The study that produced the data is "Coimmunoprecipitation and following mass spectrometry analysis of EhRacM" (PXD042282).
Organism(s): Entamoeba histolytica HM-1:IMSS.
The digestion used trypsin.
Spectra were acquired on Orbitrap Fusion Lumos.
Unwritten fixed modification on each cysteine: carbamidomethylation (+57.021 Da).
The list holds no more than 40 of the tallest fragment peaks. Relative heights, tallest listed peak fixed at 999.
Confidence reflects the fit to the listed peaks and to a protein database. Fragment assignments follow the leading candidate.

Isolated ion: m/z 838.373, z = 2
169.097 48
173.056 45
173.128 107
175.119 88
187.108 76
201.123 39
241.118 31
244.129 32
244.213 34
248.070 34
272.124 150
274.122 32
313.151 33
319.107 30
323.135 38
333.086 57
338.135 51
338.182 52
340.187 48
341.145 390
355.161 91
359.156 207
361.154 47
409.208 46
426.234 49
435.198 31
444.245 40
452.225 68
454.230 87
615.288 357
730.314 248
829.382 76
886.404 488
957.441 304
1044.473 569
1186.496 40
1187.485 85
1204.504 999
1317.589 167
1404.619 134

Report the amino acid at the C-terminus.
That is arginine (R).

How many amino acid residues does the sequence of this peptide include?
15 amino acid residues.

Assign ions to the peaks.
175.119 y1 +R; 338.182 y2 +Y; 452.225 y3 +N; 615.288 y4 +Y; 730.314 y5 +D; 829.382 y6 +V; 886.404 y7 +G; 957.441 y8 +A; 1044.473 y9 +S; 1204.504 y10 +C; 1317.589 y11 +I; 1404.619 y12 +S; 173.056 b2 +GD; 272.124 b3 +V; 359.156 b4 +S; 435.198 y3-NH3; 1186.496 y10-H2O; 1187.485 y10-NH3; 341.145 b4-H2O; 454.230 b5-H2O; 244.129 a3; 169.097 int(VS-H2O); 173.128 int(SI-CO); 187.108 int(VS); 201.123 int(SI); 248.070 int(CS); 274.122 int(IC); 319.107 int(CSA); 361.154 int(SIC)

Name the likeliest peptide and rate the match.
{"GDVSICSAGVDYNYR": 0.99}